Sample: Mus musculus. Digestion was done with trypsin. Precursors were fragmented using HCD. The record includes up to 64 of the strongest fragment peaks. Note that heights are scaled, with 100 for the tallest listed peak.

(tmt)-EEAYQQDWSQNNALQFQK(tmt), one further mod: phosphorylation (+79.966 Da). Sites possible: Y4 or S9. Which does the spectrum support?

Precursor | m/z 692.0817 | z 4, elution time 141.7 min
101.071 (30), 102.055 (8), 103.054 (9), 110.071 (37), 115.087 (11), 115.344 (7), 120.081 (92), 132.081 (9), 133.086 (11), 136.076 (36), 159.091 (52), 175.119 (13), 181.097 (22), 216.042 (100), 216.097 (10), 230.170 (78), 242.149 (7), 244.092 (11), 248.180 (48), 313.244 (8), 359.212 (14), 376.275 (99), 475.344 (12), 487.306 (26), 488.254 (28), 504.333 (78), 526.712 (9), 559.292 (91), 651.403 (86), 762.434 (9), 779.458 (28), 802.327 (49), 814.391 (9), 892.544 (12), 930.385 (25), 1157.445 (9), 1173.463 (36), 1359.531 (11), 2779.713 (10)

The modification must be on Y4, not on S9, to fit b4 at 802.327, b5 at 930.385 and b7 at 1173.463. The site is Y4: (tmt)-EEAY(ph)QQDWSQNNALQFQK(tmt).

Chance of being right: 0.99
Peaks accounted for:
ion	m/z
Y(ph) immonium	216.042
y1	376.275
F immonium	120.081
b3	559.292
y3	651.403
whole tag	230.170
y2	504.333
W immonium	159.091
b4	802.327
Y immonium	136.076
b7	1173.463
Q immonium	101.071
b2	488.254
y4	779.458
y2-NH3	487.306
b5	930.385
b1	359.212
y5	892.544
b8	1359.531
QD internal	244.092
SQ internal	216.097
y4-NH3	762.434
E immonium	102.055
LQ internal	242.149